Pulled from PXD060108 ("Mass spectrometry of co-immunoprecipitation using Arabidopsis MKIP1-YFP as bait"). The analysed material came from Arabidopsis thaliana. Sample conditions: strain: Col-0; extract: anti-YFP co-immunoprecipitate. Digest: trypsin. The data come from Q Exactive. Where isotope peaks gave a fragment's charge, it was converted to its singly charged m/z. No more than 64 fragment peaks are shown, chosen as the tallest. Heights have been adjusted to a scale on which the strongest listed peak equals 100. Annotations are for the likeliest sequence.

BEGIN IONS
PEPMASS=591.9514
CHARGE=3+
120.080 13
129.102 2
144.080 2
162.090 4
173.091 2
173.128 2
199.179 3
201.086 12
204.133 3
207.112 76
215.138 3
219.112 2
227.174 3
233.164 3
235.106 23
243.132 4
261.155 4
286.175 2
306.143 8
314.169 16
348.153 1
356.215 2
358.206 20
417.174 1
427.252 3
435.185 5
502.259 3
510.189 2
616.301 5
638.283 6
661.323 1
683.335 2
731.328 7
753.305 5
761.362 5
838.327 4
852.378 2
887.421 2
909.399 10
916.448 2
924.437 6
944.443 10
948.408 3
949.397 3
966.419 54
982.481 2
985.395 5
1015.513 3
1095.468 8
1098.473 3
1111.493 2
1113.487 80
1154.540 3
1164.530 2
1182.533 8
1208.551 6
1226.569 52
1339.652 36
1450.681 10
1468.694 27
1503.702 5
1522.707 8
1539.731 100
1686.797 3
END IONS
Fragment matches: no ion series assigned
Peptide: no confident match
Observed mass: 1772.832 Da